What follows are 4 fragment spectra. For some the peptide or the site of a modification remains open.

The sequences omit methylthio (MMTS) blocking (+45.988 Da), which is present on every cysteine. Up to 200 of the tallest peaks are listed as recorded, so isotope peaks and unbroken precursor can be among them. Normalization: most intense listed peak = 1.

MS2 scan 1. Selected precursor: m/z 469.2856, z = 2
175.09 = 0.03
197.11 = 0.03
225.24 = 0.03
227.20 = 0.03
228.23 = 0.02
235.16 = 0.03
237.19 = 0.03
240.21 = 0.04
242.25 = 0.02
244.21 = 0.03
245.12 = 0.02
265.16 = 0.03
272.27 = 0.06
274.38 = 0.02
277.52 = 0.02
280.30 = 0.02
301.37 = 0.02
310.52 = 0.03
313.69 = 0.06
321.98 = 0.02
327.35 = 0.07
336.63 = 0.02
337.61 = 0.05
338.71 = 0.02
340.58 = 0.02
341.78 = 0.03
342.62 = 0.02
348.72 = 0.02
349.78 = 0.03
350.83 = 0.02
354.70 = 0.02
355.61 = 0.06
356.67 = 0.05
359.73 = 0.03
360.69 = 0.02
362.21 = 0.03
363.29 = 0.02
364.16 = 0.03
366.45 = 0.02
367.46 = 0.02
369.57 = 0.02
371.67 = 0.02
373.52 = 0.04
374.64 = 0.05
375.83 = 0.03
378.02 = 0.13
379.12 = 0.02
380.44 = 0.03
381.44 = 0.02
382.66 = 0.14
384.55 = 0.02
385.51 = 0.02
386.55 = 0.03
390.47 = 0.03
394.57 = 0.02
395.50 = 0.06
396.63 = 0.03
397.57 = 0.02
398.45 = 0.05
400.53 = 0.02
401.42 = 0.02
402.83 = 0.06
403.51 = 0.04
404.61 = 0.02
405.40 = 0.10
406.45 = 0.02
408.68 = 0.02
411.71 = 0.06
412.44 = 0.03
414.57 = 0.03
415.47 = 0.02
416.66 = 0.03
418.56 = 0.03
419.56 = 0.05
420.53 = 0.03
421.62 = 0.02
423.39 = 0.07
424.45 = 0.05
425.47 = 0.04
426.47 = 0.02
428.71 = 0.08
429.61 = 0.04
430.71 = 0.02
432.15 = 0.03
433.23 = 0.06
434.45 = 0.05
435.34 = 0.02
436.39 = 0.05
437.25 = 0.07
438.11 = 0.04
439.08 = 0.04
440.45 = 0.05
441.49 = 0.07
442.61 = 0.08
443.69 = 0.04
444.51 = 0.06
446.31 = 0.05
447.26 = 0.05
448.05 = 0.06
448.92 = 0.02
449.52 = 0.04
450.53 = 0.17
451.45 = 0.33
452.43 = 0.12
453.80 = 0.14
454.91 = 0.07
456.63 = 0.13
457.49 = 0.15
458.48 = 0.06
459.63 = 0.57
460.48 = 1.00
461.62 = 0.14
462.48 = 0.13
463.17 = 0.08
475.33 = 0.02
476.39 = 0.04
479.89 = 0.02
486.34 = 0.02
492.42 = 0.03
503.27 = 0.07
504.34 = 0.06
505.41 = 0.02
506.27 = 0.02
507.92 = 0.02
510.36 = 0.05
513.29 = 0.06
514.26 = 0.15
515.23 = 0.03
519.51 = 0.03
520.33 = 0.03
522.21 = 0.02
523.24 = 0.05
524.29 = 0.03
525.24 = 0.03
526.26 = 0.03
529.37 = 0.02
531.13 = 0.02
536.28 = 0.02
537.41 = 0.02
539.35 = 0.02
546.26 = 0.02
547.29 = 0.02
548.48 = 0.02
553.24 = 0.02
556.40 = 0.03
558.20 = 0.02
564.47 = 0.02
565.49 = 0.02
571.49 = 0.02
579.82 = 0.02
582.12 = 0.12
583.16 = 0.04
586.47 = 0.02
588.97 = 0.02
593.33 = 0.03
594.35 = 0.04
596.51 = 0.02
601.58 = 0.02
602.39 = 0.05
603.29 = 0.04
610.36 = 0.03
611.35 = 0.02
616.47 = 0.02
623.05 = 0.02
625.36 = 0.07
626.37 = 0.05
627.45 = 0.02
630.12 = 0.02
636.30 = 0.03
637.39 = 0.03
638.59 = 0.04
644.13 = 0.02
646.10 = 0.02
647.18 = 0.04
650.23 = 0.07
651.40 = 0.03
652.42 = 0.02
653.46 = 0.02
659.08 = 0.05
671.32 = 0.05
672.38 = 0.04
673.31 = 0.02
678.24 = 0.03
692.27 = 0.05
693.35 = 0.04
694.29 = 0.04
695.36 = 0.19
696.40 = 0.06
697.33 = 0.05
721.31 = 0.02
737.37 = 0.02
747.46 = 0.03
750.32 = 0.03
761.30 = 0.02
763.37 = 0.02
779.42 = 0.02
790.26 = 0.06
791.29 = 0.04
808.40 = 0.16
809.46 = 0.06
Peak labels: nothing assigned
Suggested sequence: no reliable match
Precursor neutral mass: 936.557 Da

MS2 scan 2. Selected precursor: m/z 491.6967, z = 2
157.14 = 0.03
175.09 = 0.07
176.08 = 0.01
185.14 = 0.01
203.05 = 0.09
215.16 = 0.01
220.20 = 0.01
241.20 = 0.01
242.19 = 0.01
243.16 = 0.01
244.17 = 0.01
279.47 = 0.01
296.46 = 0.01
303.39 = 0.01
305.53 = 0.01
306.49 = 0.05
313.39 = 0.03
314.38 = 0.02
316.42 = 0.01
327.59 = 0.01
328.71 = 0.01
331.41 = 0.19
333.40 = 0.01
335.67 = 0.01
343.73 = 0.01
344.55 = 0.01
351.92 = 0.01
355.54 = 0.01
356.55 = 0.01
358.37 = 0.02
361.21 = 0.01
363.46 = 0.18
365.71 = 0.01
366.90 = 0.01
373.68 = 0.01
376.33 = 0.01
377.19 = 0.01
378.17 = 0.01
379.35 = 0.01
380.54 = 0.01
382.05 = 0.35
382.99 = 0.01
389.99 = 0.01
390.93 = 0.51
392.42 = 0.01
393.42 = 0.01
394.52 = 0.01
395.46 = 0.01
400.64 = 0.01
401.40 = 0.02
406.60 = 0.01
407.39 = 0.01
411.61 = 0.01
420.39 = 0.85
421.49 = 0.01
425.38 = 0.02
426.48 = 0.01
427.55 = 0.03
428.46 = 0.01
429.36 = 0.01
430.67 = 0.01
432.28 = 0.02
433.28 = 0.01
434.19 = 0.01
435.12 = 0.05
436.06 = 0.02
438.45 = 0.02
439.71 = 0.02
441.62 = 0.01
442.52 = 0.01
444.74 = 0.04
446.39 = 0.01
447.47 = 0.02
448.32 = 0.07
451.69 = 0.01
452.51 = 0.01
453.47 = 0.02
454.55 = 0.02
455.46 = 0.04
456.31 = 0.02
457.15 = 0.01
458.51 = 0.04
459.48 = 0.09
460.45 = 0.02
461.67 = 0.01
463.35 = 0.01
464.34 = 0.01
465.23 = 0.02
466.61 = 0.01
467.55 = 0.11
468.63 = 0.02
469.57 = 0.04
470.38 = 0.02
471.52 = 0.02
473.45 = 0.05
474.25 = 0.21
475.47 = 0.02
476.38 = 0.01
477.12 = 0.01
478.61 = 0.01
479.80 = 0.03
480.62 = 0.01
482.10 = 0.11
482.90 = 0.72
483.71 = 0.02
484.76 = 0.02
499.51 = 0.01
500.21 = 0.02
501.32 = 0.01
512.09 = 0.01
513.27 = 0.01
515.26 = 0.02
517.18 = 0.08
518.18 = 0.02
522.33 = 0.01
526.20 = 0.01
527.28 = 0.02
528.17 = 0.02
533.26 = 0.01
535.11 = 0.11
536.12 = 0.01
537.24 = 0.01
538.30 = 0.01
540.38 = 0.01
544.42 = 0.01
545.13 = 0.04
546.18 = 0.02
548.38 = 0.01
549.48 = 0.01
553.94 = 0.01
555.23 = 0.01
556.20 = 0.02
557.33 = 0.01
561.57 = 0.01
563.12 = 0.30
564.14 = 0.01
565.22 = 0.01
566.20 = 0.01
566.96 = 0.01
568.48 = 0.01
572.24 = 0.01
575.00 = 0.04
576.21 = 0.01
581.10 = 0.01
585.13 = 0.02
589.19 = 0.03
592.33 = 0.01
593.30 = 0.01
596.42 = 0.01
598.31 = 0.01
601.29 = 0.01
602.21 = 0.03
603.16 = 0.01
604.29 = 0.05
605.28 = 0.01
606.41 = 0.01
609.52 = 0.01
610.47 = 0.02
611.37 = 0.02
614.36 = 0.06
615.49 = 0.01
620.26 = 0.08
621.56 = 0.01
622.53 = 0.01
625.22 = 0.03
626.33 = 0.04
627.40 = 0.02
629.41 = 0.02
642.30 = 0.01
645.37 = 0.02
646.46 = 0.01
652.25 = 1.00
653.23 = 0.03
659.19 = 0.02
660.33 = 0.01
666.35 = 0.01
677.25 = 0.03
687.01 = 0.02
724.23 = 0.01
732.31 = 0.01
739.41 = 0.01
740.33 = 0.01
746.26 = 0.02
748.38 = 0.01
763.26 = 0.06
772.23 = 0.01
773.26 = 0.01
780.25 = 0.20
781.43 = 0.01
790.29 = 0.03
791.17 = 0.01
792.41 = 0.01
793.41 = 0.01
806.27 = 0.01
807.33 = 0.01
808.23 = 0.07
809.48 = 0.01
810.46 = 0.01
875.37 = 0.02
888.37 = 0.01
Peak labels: nothing assigned
Suggested sequence: not identified
Precursor neutral mass: 981.379 Da

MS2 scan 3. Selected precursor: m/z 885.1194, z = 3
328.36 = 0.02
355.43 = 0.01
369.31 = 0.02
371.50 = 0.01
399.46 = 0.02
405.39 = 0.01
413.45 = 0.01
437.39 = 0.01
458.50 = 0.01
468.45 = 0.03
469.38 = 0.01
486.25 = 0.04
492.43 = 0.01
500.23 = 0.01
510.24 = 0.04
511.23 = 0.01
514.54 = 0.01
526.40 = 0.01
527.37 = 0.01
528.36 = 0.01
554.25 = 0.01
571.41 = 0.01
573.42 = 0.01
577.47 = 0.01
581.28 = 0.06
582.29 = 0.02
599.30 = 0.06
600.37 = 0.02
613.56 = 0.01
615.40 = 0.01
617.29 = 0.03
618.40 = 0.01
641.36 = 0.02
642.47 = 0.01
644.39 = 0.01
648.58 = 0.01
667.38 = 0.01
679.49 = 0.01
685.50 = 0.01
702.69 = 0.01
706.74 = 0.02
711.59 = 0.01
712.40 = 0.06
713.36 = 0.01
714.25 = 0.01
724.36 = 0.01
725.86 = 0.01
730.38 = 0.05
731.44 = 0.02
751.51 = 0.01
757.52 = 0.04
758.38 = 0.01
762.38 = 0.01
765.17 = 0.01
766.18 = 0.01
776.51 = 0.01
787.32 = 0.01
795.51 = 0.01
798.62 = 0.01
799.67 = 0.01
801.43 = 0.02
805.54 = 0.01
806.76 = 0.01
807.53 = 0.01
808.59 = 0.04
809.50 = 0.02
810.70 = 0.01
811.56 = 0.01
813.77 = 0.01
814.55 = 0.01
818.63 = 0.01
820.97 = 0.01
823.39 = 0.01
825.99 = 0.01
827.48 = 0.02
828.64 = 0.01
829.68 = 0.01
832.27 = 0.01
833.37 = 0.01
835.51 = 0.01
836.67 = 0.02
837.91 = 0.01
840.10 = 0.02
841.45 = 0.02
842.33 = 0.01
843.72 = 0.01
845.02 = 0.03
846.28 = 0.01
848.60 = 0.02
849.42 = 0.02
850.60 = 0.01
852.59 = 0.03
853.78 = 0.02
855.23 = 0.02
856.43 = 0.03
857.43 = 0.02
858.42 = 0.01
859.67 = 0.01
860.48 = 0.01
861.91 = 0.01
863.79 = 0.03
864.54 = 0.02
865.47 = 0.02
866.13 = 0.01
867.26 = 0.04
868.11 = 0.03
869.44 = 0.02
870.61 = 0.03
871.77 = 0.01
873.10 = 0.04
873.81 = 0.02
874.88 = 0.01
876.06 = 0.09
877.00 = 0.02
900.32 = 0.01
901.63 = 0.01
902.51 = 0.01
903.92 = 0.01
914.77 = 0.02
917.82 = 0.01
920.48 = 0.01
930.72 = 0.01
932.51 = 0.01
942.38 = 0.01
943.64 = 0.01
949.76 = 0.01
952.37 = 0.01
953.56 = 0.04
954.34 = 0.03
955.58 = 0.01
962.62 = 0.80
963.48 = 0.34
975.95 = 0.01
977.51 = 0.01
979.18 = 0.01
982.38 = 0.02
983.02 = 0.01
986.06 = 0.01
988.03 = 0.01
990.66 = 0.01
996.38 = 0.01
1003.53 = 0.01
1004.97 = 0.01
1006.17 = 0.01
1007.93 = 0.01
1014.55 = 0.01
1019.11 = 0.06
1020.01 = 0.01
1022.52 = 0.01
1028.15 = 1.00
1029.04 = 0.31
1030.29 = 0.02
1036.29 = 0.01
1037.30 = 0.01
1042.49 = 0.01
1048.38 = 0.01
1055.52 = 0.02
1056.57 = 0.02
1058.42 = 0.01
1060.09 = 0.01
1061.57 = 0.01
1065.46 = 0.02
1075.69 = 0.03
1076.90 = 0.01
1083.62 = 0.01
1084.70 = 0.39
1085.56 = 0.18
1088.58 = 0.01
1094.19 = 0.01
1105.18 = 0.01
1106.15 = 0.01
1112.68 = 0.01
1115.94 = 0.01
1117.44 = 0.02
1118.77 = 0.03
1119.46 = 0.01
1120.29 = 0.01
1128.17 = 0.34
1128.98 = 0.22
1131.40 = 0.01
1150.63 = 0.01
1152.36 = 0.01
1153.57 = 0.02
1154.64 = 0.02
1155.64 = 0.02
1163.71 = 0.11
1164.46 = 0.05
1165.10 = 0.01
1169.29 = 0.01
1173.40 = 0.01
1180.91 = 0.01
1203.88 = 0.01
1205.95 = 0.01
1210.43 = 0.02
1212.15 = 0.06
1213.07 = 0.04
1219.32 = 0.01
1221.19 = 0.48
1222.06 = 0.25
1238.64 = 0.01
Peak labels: 486.25 = b5; 581.28 = b6-H2O; 582.29 = b6-H2O iso1; 599.30 = b6; 600.37 = b6 iso1; 712.40 = b7-H2O; 713.36 = b7-H2O iso1; 730.38 = b7; 731.44 = b7 iso1; 757.52 = y14²⁺; 856.43 = y16²⁺; 876.06 = b17²⁺; 962.62 = y18²⁺; 1028.15 = y19²⁺; 1084.70 = y20²⁺; 1128.17 = y21²⁺; 1163.71 = y22²⁺; 1221.19 = y23²⁺
Suggested sequence: VIDASIMPDVVTGHTNTPTIMIAEK, fairly high, 95%
Precursor neutral mass: 2652.336 Da

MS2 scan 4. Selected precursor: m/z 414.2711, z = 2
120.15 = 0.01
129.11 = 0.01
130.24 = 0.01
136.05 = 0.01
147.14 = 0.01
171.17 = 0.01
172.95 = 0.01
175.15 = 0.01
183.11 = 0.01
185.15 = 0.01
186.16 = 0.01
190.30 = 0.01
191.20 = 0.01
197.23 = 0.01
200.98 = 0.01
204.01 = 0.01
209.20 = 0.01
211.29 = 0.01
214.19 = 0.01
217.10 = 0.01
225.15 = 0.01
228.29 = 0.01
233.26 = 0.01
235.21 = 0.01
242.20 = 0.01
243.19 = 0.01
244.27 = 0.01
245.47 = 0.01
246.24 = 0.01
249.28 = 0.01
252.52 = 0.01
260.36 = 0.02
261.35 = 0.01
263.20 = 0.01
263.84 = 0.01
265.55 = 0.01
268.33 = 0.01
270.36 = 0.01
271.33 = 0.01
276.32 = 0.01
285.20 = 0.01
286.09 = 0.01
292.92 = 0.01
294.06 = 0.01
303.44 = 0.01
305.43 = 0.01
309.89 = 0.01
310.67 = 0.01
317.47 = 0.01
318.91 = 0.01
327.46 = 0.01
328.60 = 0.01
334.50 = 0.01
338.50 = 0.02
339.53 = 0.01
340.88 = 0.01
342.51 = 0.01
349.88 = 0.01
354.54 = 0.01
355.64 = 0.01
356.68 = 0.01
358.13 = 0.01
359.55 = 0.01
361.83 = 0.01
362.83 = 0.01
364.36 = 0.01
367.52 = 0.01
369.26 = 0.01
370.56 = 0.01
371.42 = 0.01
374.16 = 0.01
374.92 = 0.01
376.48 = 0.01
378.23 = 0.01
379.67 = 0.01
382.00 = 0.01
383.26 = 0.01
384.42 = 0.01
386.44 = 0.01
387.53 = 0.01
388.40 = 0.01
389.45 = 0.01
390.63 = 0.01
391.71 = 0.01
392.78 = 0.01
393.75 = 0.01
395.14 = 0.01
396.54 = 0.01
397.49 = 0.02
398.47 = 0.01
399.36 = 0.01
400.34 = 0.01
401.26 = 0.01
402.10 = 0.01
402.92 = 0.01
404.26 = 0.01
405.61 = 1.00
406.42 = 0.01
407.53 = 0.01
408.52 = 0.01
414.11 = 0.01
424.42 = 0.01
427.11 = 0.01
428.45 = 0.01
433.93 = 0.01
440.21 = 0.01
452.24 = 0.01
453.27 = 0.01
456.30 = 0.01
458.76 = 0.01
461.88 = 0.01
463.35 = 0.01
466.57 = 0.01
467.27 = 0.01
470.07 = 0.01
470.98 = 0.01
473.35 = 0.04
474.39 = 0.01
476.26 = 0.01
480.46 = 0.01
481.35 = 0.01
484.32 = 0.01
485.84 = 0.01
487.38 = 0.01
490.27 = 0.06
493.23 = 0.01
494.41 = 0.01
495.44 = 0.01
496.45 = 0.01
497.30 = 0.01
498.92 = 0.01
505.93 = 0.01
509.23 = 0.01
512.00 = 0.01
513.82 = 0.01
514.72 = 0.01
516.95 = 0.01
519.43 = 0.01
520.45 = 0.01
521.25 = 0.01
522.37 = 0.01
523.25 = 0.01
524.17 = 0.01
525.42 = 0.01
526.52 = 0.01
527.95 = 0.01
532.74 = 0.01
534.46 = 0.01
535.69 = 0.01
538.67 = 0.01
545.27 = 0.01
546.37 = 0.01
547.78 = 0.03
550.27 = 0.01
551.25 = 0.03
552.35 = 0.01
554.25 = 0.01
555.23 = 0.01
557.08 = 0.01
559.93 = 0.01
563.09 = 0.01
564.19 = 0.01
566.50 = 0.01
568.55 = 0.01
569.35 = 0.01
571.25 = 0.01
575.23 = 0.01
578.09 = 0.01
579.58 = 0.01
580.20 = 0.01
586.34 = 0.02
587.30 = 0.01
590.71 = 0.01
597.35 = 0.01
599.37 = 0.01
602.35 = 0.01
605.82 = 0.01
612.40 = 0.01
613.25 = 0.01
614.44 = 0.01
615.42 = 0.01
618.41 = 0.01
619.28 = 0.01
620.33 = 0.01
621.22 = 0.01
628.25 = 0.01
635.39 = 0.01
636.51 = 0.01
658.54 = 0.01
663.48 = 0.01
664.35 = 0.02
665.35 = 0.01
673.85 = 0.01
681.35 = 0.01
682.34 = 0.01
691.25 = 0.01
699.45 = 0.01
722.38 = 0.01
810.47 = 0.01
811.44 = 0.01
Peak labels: 405.61 = prec-H2O²⁺; 473.35 = y4; 474.39 = y4 iso1; 551.25 = b5-NH3; 552.35 = b5-NH3 iso1; 586.34 = y5; 587.30 = y5 iso1
Suggested sequence: QLINVLK, fairly high, 95%
Precursor neutral mass: 826.528 Da

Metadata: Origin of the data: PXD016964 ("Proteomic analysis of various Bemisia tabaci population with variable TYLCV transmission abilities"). The sample analysed here came from Bemisia tabaci. Whole-body proteomes of nine laboratory-reared whitefly populations from two cryptic species (MEAM1 and MED) differing in their ability to transmit Tomato yellow leaf curl virus were compared. The aim was to find insect and bacterial symbiont proteins associated with efficient virus transmission, with three biological and three technical replicates per population. Experimental condition: material: whole adult insects; medium: cotton seedlings. The enzyme used for digestion was trypsin. The spectra were recorded on LTQ Orbitrap Velos. Fragment m/z values are accurate only to about 0.5.